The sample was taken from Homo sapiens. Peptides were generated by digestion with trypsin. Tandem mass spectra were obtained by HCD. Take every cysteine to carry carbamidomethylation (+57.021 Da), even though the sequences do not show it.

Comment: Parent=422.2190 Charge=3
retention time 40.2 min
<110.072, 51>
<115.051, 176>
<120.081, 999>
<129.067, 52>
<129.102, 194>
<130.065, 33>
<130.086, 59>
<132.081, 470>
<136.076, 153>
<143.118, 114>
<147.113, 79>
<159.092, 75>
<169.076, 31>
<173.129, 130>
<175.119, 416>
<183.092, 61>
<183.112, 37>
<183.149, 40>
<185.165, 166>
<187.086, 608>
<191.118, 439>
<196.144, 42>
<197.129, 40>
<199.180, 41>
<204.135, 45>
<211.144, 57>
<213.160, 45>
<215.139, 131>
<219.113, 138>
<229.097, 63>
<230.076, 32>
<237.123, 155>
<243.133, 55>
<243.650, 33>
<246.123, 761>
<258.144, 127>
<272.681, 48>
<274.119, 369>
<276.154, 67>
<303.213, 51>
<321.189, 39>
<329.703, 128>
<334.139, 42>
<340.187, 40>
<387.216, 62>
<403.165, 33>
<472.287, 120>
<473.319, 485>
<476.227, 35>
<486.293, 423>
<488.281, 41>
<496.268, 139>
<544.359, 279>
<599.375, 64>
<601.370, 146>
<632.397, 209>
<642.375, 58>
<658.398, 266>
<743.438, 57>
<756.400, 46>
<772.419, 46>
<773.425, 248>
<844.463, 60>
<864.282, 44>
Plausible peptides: {"SWFAN(deam)NAGLKR": 0.99}
Modifications: deamidation on N5; Chemical formula: C57H85N17O16; Error: -0.7 ppm; Bonds covered: 8 of 10; From protein: BCAS3 microtubule associated cell migration factor (BCAS3, Q9H6U6); Taxon: Homo sapiens; Precursor neutral mass: 1263.635 Da
What each peak is:
immonium F 120.081
int. AG 129.067
immonium W 159.092
y1 175.119
int. FA-CO 191.118
int. FA 219.113
int. N(deam)N 230.076
a2 246.123
y5++ 272.681
b2 274.119
y2 303.213
y6-NH3++ 321.189
y6++ 329.703
int. FAN(deam) 334.139
y7++ 387.216
y4 473.319
y9++ 496.268
y5 544.359
y6 658.398
y7-NH3 756.400
y7 773.425
y8 844.463